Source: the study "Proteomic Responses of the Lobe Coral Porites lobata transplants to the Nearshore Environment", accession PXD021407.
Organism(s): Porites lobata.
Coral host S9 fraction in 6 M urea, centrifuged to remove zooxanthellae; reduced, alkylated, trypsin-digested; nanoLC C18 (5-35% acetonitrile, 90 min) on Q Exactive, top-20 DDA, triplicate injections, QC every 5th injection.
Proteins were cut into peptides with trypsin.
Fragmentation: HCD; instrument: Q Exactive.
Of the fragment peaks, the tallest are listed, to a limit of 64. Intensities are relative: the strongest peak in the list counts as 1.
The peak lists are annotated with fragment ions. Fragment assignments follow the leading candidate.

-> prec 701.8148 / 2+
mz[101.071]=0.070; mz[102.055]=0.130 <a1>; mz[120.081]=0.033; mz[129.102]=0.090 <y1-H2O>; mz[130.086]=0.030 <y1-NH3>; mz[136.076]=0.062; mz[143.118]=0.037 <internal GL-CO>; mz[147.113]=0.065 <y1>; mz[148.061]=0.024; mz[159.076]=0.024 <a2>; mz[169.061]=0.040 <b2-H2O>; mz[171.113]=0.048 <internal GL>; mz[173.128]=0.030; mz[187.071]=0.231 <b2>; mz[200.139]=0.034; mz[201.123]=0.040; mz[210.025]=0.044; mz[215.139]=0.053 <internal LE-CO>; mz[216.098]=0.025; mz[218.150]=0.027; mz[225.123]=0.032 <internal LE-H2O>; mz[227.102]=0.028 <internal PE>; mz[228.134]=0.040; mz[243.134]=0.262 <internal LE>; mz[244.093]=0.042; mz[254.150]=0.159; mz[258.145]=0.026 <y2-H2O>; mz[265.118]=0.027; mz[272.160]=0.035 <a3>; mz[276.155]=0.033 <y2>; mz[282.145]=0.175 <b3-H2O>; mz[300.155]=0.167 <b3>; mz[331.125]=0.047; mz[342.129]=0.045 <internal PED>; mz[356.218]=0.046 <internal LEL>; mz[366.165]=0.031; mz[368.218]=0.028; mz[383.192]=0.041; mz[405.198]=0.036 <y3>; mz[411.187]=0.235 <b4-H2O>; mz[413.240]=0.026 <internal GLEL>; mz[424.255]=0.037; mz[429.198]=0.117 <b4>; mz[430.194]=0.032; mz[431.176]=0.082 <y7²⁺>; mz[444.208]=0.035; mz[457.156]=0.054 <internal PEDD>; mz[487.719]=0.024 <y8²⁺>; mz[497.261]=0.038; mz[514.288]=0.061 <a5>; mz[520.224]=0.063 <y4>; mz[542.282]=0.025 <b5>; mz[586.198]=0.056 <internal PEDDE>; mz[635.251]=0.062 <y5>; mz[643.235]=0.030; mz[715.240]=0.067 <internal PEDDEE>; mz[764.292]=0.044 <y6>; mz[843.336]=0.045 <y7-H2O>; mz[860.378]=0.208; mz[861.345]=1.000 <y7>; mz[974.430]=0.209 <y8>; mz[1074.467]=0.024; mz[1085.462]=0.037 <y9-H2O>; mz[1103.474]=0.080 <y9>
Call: EGLELPEDDEEK 99%
Molecular formula: C58H91N13O27; Monoisotopic mass: 1401.6147 Da; Matched intensity: 76%; Cleavages seen: 10 of 11; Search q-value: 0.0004